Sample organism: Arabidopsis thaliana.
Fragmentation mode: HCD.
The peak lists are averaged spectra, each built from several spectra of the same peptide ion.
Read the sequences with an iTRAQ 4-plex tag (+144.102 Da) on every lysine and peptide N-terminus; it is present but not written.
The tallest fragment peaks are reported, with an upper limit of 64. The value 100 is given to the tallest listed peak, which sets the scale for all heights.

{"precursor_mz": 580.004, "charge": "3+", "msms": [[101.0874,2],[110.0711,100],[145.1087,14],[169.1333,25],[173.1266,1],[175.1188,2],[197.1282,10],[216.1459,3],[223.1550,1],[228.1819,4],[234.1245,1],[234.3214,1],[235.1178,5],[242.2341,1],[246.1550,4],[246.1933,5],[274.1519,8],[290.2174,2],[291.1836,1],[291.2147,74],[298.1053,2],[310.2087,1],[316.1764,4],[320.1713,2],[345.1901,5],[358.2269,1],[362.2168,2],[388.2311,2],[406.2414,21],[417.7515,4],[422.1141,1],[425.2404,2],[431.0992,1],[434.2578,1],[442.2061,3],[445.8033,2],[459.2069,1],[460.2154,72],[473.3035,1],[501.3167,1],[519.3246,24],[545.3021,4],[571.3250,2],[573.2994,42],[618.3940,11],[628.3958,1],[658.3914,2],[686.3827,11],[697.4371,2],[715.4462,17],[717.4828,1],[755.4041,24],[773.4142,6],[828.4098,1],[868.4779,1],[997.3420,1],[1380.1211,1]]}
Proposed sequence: EADLISLHPVLDK
Confidence in the match: 99%
Modifications: only the fixed ones
Formula: C73[13C]6H132N18[15N]2O23
Calculated monoisotopic mass: 1736.9916 Da
Matched intensity: 90%
Backbone bonds with an ion: 11 of 12
Protein: Glycerate dehydrogenase HPR, peroxisomal (HPR, Q9C9W5)
Peak assignments:
- 110.0711: imm. H
- 145.1087: tag ion
- 169.1333: internal PV-CO
- 197.1282: internal PV
- 235.1178: internal HP
- 246.1550: a1
- 274.1519: b1
- 291.2147: y1
- 310.2087: internal PVL
- 345.1901: b2
- 358.2269: y5++
- 388.2311: y2-H2O
- 406.2414: y2
- 417.7515: y6-H2O++
- 425.2404: internal PVLD
- 442.2061: b3-H2O
- 460.2154: b3
- 501.3167: y3-H2O
- 519.3246: y3
- 545.3021: a4
- 573.2994: b4
- 618.3940: y4
- 658.3914: a5
- 686.3827: b5
- 715.4462: y5
- 755.4041: b6-H2O
- 773.4142: b6